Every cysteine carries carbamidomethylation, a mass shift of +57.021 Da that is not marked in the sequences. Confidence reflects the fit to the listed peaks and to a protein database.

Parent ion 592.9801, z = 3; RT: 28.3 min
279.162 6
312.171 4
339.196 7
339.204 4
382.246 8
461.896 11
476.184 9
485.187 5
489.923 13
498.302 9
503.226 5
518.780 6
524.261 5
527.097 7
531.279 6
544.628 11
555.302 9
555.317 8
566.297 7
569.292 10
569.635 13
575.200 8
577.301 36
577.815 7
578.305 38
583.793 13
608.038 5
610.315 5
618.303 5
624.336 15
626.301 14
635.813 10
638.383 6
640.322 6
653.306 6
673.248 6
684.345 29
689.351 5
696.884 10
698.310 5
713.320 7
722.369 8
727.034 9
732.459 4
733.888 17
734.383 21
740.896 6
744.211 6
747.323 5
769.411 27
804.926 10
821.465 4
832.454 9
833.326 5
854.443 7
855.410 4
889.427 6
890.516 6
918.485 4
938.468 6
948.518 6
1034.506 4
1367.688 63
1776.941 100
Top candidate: APAAVVDPLAPEEEGRR, probability 90%
Chemical formula: C76H125N23O26
Bonds covered: 5 of 16
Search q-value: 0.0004
Source protein: Uncharacterized protein (CHLRE_01g025400v5, A0A2K3E6E5)
Residues: 1613-1629
Species: Chlamydomonas reinhardtii
Observed mass: 1775.918 Da
Fragment matches:
279.162 6 unknown
312.171 4 unknown
339.196 7 unknown
339.204 4 internal-PAAV
382.246 8 unknown
461.896 11 unknown
476.184 9 unknown
485.187 5 internal-PEEE
489.923 13 unknown
498.302 9 unknown
503.226 5 unknown
518.780 6 unknown
524.261 5 unknown
527.097 7 unknown
531.279 6 unknown
544.628 11 unknown
555.302 9 unknown
555.317 8 unknown
566.297 7 unknown
569.292 10 unknown
569.635 13 unknown
575.200 8 unknown
577.301 36 y10^2
577.815 7 unknown
578.305 38 unknown
583.793 13 unknown
608.038 5 unknown
610.315 5 unknown
618.303 5 unknown
624.336 15 b7
626.301 14 y11-NH3^2
635.813 10 unknown
638.383 6 unknown
640.322 6 unknown
653.306 6 unknown
673.248 6 unknown
684.345 29 y12^2
689.351 5 unknown
696.884 10 unknown
698.310 5 internal-PEEEGR
713.320 7 unknown
722.369 8 unknown
727.034 9 unknown
732.459 4 unknown
733.888 17 y13^2
734.383 21 y13^2 isotope
740.896 6 unknown
744.211 6 unknown
747.323 5 unknown
769.411 27 y14^2
804.926 10 y15^2
821.465 4 unknown
832.454 9 unknown
833.326 5 unknown
854.443 7 unknown
855.410 4 y7-NH3
889.427 6 unknown
890.516 6 unknown
918.485 4 unknown
938.468 6 unknown
948.518 6 unknown
1034.506 4 unknown
1367.688 63 y12
1776.941 100 unknown

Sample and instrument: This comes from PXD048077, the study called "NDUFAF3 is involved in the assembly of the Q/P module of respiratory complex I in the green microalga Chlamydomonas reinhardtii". Origin (species): Chlamydomonas reinhardtii. Conditions of this sample: material: purified mitochondria; extract: immunoprecipitation eluate. The proteins underwent trypsin digestion. Instrument = Q Exactive.